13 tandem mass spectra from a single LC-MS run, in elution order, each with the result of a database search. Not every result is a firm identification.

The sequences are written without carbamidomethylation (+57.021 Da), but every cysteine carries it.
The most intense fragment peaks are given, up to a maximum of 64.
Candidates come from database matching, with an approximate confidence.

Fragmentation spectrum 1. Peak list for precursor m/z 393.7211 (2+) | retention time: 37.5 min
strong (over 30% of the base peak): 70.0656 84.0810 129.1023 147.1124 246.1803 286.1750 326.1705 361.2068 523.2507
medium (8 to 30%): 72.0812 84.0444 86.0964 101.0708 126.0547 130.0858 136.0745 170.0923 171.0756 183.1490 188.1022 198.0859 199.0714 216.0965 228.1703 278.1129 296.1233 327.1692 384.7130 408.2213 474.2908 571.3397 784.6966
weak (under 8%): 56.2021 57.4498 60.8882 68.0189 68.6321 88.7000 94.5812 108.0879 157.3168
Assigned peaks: 147.1124 (y1), 246.1803 (y2), 361.2068 (y3), 474.2908 (y4), 571.3397 (y5), 286.1750 (y5++), 216.0965 (b2), 129.1023 (y1-H2O), 130.0858 (y1-NH3), 228.1703 (y2-H2O), 198.0859 (b2-H2O), 199.0714 (b2-NH3), 296.1233 (b3-NH3), 408.2213 (b4-H2O), 523.2507 (b5-H2O), 101.0708 (a1), 188.1022 (a2), 384.7130 (precursor-H2O++), 326.1705 (internal PID), 70.0656 (P immonium), 72.0812 (V immonium), 84.0444 (Q-NH3 immonium), 84.0810 (K-NH3 immonium), 86.0964 (L/I immonium)
Shortlist:
- QSPIDVK: very strong
Modifications: none

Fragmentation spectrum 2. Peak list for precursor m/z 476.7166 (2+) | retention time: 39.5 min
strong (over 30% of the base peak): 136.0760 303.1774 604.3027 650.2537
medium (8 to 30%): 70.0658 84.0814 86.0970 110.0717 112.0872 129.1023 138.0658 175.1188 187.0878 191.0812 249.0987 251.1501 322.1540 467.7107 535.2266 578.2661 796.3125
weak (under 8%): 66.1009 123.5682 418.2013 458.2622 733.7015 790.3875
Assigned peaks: none
Shortlist: none found

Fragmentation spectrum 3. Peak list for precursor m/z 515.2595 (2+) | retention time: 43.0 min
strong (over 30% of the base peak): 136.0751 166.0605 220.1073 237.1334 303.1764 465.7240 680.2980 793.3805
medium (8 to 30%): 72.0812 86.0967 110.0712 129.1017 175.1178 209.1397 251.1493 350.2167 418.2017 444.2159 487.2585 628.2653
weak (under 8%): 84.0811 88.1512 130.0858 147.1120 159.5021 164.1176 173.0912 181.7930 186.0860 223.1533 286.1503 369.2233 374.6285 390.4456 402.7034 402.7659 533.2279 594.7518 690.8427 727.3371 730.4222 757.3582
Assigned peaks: 175.1178 (y1), 303.1764 (y2), 418.2017 (y3), 533.2279 (y4), 680.2980 (y5), 793.3805 (y6), 465.7240 (y7++), 237.1334 (b2), 350.2167 (b3), 727.3371 (b6), 286.1503 (y2-NH3), 209.1397 (a2), 223.1533 (internal HL-CO), 251.1493 (internal HL), 72.0812 (V immonium), 86.0967 (L/I immonium), 110.0712 (H immonium)
Shortlist:
- VHLFDDQR: very strong
Modifications: none | From protein: Ly6/PLAUR domain-containing protein 8 (Lypd8, Q9D7S0) | Cleavage: one end was not made by the enzyme

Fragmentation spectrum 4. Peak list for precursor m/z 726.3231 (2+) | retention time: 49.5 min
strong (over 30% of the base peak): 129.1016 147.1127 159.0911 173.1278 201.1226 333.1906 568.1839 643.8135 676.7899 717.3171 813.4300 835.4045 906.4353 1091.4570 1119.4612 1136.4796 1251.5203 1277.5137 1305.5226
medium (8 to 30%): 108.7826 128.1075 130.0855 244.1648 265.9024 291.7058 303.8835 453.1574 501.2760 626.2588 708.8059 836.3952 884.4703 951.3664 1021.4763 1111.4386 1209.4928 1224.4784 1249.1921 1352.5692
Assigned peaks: 147.1127 (y1), 333.1906 (y2), 501.2760 (y4), 813.4300 (y7), 884.4703 (y8), 1021.4763 (y9), 1136.4796 (y10), 1251.5203 (y11), 626.2588 (y11++), 1352.5692 (y12), 676.7899 (y12++), 201.1226 (b2), 568.1839 (b5), 951.3664 (b9), 1119.4612 (b11), 1305.5226 (b12), 129.1016 (y1-H2O), 130.0855 (y1-NH3), 173.1278 (a2), 1091.4570 (a11), 717.3171 (precursor-H2O++), 159.0911 (W immonium)
Shortlist:
- VTDDDAPNTPAWK with a sodium ion in place of a proton (+21.982 Da) (unlocalised): strong
From protein: Cadherin-1 (Cdh1, P09803)

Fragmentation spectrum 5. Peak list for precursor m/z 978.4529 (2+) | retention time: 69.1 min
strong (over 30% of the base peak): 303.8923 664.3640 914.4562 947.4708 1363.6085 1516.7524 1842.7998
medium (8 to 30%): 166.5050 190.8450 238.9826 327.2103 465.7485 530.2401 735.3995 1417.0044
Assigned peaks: 664.3640 (y6), 735.3995 (y7), 947.4708 (y9), 1363.6085 (y13)
Shortlist:
- VSWGYGCAQPDAPGVYTK: weak

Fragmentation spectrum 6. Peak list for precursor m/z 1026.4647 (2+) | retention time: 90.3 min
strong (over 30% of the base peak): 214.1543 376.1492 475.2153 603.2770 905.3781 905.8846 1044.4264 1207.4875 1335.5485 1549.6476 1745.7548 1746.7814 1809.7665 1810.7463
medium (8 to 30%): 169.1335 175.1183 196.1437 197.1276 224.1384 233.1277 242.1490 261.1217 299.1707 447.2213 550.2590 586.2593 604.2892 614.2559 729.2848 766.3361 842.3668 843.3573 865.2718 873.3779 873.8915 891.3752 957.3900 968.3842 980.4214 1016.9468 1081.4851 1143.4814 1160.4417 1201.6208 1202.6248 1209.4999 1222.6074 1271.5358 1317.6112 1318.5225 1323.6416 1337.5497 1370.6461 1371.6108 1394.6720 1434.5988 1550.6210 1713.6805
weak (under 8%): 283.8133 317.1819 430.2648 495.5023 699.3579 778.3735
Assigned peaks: 175.1183 (y1), 614.2559 (y4), 729.2848 (y5), 842.3668 (y6), 957.3900 (y7), 1044.4264 (y8), 1207.4875 (y9), 1335.5485 (y10), 1549.6476 (y12), 1809.7665 (y14), 905.3781 (y14++), 242.1490 (b2), 550.2590 (y4-CH4SO), 778.3735 (y6-CH4SO), 980.4214 (y8-CH4SO), 1318.5225 (y10-NH3), 1745.7548 (y14-CH4SO), 873.3779 (y14-CH4SO++), 224.1384 (b2-H2O), 214.1543 (a2), 1016.9468 (precursor-H2O++), 233.1277 (internal PY-CO), 261.1217 (internal PY), 376.1492 (internal PYD), 475.2153 (internal PYDV), 603.2770 (internal PYDVQ), 766.3361 (internal PYDVQY), 905.8846 (y14++ M+1)
Shortlist:
- QIPYDVQYSDIDYM(+15.99)ER picked at isotope +1: moderate

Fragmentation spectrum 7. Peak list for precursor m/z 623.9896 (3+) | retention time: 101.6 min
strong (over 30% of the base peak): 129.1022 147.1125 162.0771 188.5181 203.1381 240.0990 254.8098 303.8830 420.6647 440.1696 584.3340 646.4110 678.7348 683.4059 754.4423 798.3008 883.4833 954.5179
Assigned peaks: 203.1381 (y2), 584.3340 (b6), 683.4059 (b7), 754.4423 (b8), 883.4833 (b9), 954.5179 (b10)
Shortlist:
- AKLEAAVAEAEQQGEAALA: strong
Modifications: none | From protein: Keratin, type II cuticular Hb5 (Krt85, Q9Z2T6) | Cleavage: one end was not made by the enzyme

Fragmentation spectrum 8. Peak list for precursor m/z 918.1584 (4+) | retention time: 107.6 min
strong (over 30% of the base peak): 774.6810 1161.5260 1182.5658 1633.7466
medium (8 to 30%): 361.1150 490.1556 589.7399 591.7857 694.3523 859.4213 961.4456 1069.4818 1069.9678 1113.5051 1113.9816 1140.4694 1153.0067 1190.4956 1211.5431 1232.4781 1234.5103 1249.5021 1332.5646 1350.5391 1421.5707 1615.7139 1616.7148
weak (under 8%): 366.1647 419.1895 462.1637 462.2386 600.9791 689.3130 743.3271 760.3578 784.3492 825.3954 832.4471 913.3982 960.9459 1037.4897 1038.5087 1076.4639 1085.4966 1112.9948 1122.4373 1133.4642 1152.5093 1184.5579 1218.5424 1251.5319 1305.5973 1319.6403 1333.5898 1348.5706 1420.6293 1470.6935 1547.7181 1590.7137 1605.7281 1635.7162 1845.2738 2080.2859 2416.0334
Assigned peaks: 694.3523 (y6), 825.3954 (y7), 1085.4966 (y9), 1182.5658 (y10), 591.7857 (y10++), 1319.6403 (y11), 960.9459 (y17++), 1069.4818 (y19++), 1112.9948 (y20++), 1161.5260 (y21++), 774.6810 (y21+++), 1590.7137 (y30++), 361.1150 (b3), 490.1556 (b4), 1249.5021 (b12), 1348.5706 (b13), 1152.5093 (y21-H2O++), 1153.0067 (y21-NH3++), 1232.4781 (b12-NH3), 1332.5646 (b26-H2O++), 462.1637 (a4), 419.1895 (internal PSSF), 961.4456 (y17++ M+1)
Shortlist:
- DMNEPSSFVNGAVPSGCSDATLNHPPYMPHVEGR: strong
Modifications: only the fixed ones | From protein: Sucrase-isomaltase, intestinal (Mgam, A0A571BF69) | Cleavage: one end was not made by the enzyme

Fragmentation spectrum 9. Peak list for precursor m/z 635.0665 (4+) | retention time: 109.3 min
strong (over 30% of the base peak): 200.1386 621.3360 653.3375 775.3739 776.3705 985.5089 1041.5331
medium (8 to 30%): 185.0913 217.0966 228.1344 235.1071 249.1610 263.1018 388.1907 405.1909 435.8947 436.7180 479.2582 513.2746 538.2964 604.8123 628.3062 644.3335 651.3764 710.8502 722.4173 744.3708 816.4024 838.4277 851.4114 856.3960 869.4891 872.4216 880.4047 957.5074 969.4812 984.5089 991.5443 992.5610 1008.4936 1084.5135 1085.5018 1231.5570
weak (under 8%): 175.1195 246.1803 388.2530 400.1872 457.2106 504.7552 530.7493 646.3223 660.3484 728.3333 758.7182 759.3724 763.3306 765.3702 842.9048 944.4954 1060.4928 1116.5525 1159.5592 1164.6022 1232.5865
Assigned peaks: 246.1803 (y2), 388.2530 (y4), 765.3702 (y7), 880.4047 (y8), 1008.4936 (y9), 504.7552 (y9++), 604.8123 (y11++), 653.3375 (y12++), 435.8947 (y12+++), 710.8502 (y13++), 776.3705 (y14++), 758.7182 (y20+++), 263.1018 (b2), 660.3484 (b5), 775.3739 (b6), 388.1907 (b6++), 872.4216 (b7), 436.7180 (b7++), 985.5089 (b8), 1116.5525 (b9), 816.4024 (y8-CH4SO), 944.4954 (y9-CH4SO), 621.3360 (y12-CH4SO++), 644.3335 (y12-H2O++), 744.3708 (y14-CH4SO++), 235.1071 (a2), 957.5074 (a8), 185.0913 (internal PS), 457.2106 (internal DPLM), 513.2746 (internal DIQR)
Shortlist:
- FDIQRDPLMDPSLKDM(+15.99)TEAAVK picked at isotope +1: very strong
Modifications: oxidation on M16 | From protein: Alkaline phosphatase (Akp3, F8VQM0)

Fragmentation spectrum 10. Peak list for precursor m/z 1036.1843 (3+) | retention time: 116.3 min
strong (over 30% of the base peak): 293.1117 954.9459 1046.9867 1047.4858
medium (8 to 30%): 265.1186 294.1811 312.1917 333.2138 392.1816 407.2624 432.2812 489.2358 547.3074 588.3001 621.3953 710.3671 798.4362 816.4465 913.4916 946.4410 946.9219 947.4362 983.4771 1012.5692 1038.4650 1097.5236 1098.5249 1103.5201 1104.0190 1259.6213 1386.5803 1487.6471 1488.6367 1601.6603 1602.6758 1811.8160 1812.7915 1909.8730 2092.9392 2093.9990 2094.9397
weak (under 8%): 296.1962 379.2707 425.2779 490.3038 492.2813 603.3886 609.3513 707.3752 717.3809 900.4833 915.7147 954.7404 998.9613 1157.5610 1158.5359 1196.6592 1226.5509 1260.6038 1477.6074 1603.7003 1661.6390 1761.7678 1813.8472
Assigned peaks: 333.2138 (y3), 432.2812 (y4), 547.3074 (y5), 710.3671 (y6), 983.4771 (y8), 1097.5236 (y9), 1226.5509 (y10), 1386.5803 (y11), 1487.6471 (y12), 1811.8160 (y15), 954.9459 (y16++), 2092.9392 (y18), 1046.9867 (y18++), 1103.5201 (y19++), 293.1117 (b2), 392.1816 (b3), 489.2358 (b4), 588.3001 (b5), 798.4362 (b7), 1012.5692 (b9), 1196.6592 (b11), 946.4410 (y16-NH3++), 1038.4650 (y18-NH3++), 265.1186 (a2), 294.1811 (internal PVP), 296.1962 (internal VPV), 312.1917 (internal PLT), 407.2624 (internal PVPL), 492.2813 (internal PSPPL), 621.3953 (internal PVPLTI), 1047.4858 (y18++ M+1), 1098.5249 (y9 M+1), 1104.0190 (y19++ M+1)
Shortlist:
- YEVPVPLTIPSPPLNTCENCLYDVSVK picked at isotope +2: very strong
Modifications: only the fixed ones | From protein: Sucrase-isomaltase, intestinal (Mgam2-ps, A0A571BDS5)

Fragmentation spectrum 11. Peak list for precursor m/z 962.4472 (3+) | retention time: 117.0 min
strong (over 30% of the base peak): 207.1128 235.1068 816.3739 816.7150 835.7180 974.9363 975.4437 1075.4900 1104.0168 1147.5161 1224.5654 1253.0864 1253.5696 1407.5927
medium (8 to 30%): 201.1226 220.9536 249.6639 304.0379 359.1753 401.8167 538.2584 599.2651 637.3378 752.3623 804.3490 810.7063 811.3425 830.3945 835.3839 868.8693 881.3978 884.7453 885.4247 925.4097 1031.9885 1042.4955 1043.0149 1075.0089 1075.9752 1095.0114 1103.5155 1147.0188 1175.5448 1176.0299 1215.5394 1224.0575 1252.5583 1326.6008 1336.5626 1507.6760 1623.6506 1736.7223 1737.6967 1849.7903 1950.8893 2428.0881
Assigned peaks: 637.3378 (y4), 752.3623 (y5), 881.3978 (y6), 1075.4900 (y8), 538.2584 (y8++), 1336.5626 (y10), 1407.5927 (y11), 811.3425 (y13++), 1736.7223 (y14), 868.8693 (y14++), 1849.7903 (y15), 925.4097 (y15++), 974.9363 (y16++), 1075.0089 (y18++), 1103.5155 (y19++), 1147.0188 (y20++), 1175.5448 (y21++), 1224.0575 (y22++), 1252.5583 (y23++), 835.3839 (y23+++), 235.1068 (b2), 1095.0114 (y19-NH3++), 1215.5394 (y22-NH3++), 207.1128 (a2), 835.7180 (y23+++ M+1), 975.4437 (y16++ M+1)
Shortlist:
- AYFGPGSGSIVLDDVACTGHEDYLWR: very strong
Modifications: only the fixed ones | From protein: Scavenger receptor cysteine-rich domain-containing protein DMBT1 (Dmbt1, Q60997) | Cleavage: one end was not made by the enzyme

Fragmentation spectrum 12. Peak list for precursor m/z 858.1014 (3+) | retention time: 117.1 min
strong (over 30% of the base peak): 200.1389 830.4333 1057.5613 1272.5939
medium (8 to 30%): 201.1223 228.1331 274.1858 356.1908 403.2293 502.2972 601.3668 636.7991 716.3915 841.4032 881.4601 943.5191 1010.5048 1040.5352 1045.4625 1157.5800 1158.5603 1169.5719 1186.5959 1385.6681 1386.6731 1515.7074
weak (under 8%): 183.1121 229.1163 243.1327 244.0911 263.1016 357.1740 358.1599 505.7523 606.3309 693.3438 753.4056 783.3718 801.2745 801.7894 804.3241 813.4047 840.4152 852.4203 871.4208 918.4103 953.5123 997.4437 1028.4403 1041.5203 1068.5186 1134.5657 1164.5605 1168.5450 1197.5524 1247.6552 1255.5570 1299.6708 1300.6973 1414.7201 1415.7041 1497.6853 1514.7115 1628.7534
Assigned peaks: 274.1858 (y2), 403.2293 (y3), 502.2972 (y4), 601.3668 (y5), 716.3915 (y6), 830.4333 (y7), 943.5191 (y8), 1057.5613 (y9), 1186.5959 (y10), 1299.6708 (y11), 1414.7201 (y12), 228.1331 (b2), 356.1908 (b3), 606.3309 (b5), 753.4056 (b6), 881.4601 (b7), 1010.5048 (b8), 505.7523 (b8++), 1157.5800 (b9), 1272.5939 (b10), 636.7991 (b10++), 1385.6681 (b11), 693.3438 (b11++), 1514.7115 (b12), 1628.7534 (b13), 871.4208 (b14++), 813.4047 (y7-NH3), 1040.5352 (y9-NH3), 1169.5719 (y10-NH3), 1255.5570 (b10-NH3), 1497.6853 (b12-NH3), 200.1389 (a2), 201.1223 (internal DL-CO), 229.1163 (internal DL), 243.1327 (internal LE), 244.0911 (internal EN), 263.1016 (internal FD), 357.1740 (internal LEN), 358.1599 (internal DLE), 1386.6731 (b11 M+1), 1515.7074 (b12 M+1)
Shortlist:
- NIQLHFQEFDLENINDVVEVR picked at isotope +1: very strong
Modifications: none | From protein: Enteropeptidase (Tmprss15, P97435)

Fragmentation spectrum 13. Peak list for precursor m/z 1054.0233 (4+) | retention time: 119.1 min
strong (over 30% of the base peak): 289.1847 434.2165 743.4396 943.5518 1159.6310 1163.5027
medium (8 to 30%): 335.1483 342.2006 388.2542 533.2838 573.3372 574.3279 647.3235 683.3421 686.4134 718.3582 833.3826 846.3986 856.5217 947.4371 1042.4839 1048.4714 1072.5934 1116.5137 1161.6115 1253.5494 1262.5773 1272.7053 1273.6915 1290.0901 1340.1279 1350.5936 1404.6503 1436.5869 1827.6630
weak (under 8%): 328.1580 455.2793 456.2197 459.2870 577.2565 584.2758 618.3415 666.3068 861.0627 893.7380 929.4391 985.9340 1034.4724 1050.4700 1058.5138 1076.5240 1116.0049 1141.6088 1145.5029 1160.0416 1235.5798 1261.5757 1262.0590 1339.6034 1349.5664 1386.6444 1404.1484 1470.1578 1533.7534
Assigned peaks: 289.1847 (y3), 388.2542 (y4), 459.2870 (y5), 573.3372 (y6), 686.4134 (y7), 743.4396 (y8), 856.5217 (y9), 328.1580 (b3), 456.2197 (b4), 584.2758 (b5), 683.3421 (b6), 846.3986 (b7), 985.9340 (b18++), 1042.4839 (b19++), 1116.0049 (b20++), 1261.5757 (b23++), 1290.0901 (b24++), 1339.6034 (b25++), 1404.1484 (b26++), 666.3068 (b6-NH3), 1116.5137 (b20++ M+1), 1404.6503 (b26++ M+1)
Shortlist:
- AQQQQVYGSSIEQHSGQNIFSGFGVEM(+15.99)LSEALGINAVAAK picked at isotope +3: strong
Modifications: oxidation on M27

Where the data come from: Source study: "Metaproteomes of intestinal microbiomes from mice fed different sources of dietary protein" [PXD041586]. Conditions of this sample: strain: C57BL/6J; material: feces; treatment: 20% casein protein diet. Proteins were subjected to digestion with trypsin. Mass spectrometer Q Exactive HF, fragmentation HCD.